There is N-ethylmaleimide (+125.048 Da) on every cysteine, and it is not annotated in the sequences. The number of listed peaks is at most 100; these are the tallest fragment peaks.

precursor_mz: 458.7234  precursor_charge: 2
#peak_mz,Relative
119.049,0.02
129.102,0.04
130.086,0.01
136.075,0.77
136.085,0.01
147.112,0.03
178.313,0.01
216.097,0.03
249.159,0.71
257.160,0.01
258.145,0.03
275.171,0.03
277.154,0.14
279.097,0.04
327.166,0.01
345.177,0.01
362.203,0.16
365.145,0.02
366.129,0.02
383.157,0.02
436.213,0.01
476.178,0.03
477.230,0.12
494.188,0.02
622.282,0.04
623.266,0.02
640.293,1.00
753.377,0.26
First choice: YLYDSQK
Confidence in the match: near certain, 99%
Runners-up: n/a
Mods: none; Formula: C42H61N9O14; Precursor mass error: -1.7 ppm; Matched intensity: 97%; Bond coverage: 6 of 6; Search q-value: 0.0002; Precursor neutral mass: 915.432 Da; Residues whose order the peaks leave open: none
Fragment ions: 640.29 y5, 136.08 Y immonium, 249.16 a2, 753.38 y6, 362.20 y3, 277.15 b2, 477.23 y4, 279.10 YD internal, 129.10 y1-H2O, 622.28 y5-H2O, 147.11 y1, 258.15 y2-NH3, 275.17 y2, 216.10 SQ internal, 494.19 YDSQ internal, 623.27 y5-NH3, 366.13 YDS internal, 257.16 y2-H2O, 130.09 y1-NH3, 345.18 y3-NH3

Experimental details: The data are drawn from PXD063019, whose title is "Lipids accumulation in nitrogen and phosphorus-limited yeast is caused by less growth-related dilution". Species in the dataset: Yarrowia lipolytica and Rhodotorula toruloides. Peptides were generated by digestion with trypsin. The fragments were produced by HCD.